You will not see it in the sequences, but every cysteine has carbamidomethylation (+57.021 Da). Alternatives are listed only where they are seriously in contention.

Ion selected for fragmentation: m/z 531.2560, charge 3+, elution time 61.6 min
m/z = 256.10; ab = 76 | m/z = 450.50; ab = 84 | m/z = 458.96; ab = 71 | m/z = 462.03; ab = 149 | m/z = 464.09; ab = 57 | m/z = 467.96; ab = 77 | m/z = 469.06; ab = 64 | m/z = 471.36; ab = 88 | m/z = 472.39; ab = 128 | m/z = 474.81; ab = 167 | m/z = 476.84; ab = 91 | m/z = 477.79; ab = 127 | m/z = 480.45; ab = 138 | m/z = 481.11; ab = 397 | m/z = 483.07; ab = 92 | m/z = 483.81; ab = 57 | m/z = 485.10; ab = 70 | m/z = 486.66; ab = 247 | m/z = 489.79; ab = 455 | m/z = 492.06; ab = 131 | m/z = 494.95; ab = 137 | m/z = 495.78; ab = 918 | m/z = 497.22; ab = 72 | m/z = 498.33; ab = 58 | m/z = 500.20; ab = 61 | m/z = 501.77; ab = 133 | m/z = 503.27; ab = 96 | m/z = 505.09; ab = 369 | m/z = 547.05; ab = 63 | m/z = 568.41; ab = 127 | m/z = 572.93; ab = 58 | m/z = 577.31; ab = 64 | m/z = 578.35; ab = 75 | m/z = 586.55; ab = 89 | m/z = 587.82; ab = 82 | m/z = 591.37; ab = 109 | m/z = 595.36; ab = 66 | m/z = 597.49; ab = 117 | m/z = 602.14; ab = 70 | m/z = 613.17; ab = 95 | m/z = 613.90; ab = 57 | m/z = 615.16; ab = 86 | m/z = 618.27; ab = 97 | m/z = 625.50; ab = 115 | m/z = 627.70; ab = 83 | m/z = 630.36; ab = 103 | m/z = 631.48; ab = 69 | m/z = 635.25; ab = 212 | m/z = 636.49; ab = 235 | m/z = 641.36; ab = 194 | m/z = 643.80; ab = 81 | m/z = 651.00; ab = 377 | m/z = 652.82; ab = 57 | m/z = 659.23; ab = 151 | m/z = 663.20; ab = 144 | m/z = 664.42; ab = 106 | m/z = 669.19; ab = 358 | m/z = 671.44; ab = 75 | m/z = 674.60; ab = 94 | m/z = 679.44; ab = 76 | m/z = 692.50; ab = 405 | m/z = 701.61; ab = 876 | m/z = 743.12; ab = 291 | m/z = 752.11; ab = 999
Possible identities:
- DCGLKTRGWPETTA [0.99]
Modifications: only the fixed ones | Molecular formula: C67H106N20O23S | Precursor mass error: +0.1 ppm | Share of listed intensity explained: 28% | Bonds covered: 6 of 13 | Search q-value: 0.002 | Protein match: Probable 5-methyltetrahydropteroyltriglutamate--homocysteine methyltransferase (met26, Q9UT19) | Location: 734-747
Fragment assignments: 752.11 b13++, 701.61 b12++, 692.50 b12-H2O++, 651.00 b11++, 659.23 y12++, 630.36 y11++, 586.55 b10++, 500.20 y5-H2O

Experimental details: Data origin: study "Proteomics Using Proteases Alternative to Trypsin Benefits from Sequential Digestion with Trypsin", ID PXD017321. The sample comes from Schizosaccharomyces pombe OY26. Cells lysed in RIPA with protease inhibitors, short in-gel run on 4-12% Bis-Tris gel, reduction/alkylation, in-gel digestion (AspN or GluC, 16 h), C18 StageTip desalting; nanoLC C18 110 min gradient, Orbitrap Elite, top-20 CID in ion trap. Sample details: strain: oy26; material: whole cell lysate; extract: in-gel digest with AspN. The proteins had been digested by Asp-N. Mass spectrometer: LTQ Orbitrap Elite. Fragmentation method: CID. Fragment tolerance: 0.5 m/z.